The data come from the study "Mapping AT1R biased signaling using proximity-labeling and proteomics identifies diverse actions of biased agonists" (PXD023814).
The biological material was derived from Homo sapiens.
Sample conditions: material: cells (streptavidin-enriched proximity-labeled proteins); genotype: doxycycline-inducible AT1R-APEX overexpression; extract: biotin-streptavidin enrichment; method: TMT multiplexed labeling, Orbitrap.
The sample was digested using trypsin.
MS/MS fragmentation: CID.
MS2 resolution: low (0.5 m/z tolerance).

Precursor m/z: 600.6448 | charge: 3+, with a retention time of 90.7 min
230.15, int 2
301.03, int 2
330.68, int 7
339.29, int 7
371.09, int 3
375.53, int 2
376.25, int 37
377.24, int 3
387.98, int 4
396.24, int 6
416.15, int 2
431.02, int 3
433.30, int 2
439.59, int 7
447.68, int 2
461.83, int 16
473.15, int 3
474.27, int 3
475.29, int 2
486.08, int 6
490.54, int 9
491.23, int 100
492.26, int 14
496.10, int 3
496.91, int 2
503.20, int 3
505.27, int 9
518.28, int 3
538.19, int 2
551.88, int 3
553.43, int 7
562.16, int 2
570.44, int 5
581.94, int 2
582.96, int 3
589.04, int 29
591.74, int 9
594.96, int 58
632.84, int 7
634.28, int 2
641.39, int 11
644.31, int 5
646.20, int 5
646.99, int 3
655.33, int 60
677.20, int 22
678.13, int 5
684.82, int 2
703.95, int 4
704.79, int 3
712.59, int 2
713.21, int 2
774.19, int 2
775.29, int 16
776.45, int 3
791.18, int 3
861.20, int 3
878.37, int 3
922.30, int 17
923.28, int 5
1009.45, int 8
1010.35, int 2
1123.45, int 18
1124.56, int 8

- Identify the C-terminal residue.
  Lysine, i.e. K.

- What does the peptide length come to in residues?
  Length: 10 residues.

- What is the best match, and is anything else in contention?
  1. (tmt)-WLDMFSNWDK(tmt) [0.99]

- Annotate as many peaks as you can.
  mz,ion
491.23,y(2)
655.33,b(8)^2
594.96,precursor-H2O^3
376.25,y(1)
677.20,y(3)
1123.45,b(7)
922.30,b(5)
461.83,b(5)^2
775.29,b(4)
492.26,y(2)+i
505.27,b(6)^2
1009.45,b(6)
1124.56,b(7)+i
439.59,y(5)^2
923.28,b(5)+i
644.31,b(3)
678.13,y(3)+i
776.45,b(4)+i
377.24,y(1)+i
878.37,y(5)
1010.35,b(6)+i
416.15,b(1)
562.16,b(7)^2

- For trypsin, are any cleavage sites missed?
  No, none.

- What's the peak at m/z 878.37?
  Ion: y(5). m/z: 878.37. Corresponds to the last 5 residues (SNWDK), charge 1+.